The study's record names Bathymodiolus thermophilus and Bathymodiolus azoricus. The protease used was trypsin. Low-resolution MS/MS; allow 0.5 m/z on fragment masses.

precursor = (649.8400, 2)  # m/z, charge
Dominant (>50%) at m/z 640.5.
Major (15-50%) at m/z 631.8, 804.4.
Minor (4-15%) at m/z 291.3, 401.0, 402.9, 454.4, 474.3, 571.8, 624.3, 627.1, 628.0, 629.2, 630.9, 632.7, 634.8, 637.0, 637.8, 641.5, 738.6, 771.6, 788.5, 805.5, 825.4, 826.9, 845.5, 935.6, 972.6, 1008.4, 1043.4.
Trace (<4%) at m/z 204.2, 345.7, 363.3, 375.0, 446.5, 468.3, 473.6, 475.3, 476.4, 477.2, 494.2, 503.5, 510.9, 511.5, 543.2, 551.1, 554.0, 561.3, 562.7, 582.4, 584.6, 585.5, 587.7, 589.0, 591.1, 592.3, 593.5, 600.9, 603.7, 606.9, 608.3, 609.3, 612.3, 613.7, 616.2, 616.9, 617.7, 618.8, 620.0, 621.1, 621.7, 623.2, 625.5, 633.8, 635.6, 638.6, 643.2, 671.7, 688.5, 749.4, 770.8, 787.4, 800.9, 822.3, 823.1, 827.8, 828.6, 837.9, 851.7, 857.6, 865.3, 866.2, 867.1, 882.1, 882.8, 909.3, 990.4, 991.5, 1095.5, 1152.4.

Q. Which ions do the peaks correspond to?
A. y3 (291.3), y4 (454.4), b5 (474.3), y11^2 (571.8), precursor-18^2 (640.5), y7 (738.6), b8 (788.5), y8 (825.4), b9 (845.5), y9 (972.6), b10-17 (991.5), b10 (1008.4)

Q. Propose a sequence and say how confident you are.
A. GVVAFSNIGYSGK (99%)

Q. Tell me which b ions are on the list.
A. b5, b8, b9 and b10.